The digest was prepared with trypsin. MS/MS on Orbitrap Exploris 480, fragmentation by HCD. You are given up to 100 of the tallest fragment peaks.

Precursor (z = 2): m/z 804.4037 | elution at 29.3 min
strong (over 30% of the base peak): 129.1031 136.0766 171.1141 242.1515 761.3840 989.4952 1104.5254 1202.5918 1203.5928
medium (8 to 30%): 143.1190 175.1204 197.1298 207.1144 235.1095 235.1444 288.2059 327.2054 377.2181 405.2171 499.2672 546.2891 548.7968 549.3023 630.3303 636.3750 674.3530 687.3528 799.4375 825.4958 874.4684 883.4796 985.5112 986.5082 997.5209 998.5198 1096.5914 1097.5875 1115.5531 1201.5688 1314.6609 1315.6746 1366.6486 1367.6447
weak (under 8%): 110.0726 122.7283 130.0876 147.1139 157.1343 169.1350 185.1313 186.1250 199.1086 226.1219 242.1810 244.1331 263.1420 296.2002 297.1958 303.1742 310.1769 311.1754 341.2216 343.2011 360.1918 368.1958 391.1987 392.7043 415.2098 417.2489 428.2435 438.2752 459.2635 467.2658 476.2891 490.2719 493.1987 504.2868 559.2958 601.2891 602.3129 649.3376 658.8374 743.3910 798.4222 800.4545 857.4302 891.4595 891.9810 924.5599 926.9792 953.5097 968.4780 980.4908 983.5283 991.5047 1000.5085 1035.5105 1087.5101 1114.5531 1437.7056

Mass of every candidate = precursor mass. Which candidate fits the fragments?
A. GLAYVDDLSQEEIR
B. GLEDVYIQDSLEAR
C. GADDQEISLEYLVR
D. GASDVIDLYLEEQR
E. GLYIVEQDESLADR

GLAYVDDLSQEEIR, candidate A. Matched b and y ion counts: 16 for A, 3 for B, 1 for C, 3 for D and 3 for E.

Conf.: 99%
Peak assignments:
136.0766  imm(Y)
143.1190  a2
157.1343  int(LA-CO)
171.1141  b2
175.1204  y1
185.1313  int(LA)
207.1144  int(AY-CO)
235.1095  int(AY)
235.1444  int(YV-CO)
242.1515  b3
263.1420  int(YV)
288.2059  y2
377.2181  a4
405.2171  b4
417.2489  y3
476.2891  a5
493.1987  int(YVDD)
504.2868  b5
546.2891  y4
674.3530  y5
761.3840  y6
874.4684  y7
989.4952  y8
1104.5254  y9
1203.5928  y10
1366.6486  y11
1367.6447  y11 M+1
1437.7056  y12